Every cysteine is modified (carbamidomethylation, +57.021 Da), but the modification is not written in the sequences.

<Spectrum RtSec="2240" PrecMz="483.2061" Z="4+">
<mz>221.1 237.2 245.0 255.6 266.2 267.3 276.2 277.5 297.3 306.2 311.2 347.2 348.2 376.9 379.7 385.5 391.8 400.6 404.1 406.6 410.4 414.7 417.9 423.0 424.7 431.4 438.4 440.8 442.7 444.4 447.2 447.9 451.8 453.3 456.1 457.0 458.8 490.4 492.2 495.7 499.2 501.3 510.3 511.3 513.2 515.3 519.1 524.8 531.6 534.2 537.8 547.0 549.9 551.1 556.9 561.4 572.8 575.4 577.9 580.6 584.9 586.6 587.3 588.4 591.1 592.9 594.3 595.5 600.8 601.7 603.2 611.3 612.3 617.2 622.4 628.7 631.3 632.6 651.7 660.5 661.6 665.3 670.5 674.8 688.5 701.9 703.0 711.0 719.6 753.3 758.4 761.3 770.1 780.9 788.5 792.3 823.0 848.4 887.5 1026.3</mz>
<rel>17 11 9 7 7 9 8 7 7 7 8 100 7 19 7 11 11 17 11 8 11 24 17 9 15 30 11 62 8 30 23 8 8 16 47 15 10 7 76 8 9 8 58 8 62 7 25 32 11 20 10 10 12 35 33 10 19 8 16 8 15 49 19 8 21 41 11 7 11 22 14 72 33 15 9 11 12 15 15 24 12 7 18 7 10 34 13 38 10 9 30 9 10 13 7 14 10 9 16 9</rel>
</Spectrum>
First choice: CTDDVHCHFFTYATR
P(correct): 99%
Chemical formula: C83H116N24O26S2 | Theoretical neutral mass: 1928.7934 Da | Intensity explained: 43% | Bonds covered: 10 of 14 | Observed mass: 1928.795 Da
Assignments: 276.2 -> y2 | 347.2 -> y3 | 510.3 -> y4 | 255.6 -> y4(2+) | 611.3 -> y5 | 306.2 -> y5(2+) | 758.4 -> y6 | 379.7 -> y6(2+) | 453.3 -> y7(2+) | 601.7 -> y9(2+) | 670.5 -> y10(2+) | 556.9 -> y13(3+) | 492.2 -> b4 | 591.1 -> b5 | 513.2 -> b8(2+) | 660.5 -> b10(2+) | 440.8 -> b10(3+) | 711.0 -> b11(2+) | 792.3 -> b12(2+) | 594.3 -> y5-NH3 | 701.9 -> b11-H2O(2+) | 444.4 -> b7(2+) or y7-H2O(2+) | 511.3 -> y4+i | 612.3 -> y5+i

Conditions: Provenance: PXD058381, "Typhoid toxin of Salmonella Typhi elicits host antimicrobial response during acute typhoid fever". The sample analysed here came from Homo sapiens. Sample conditions: material: blood plasma, immunodepleted of 14 abundant proteins. Cleaved with trypsin. Fragmentation by CID; spectra measured on LTQ Orbitrap Elite. Expect fragment mass errors of up to 0.5 m/z.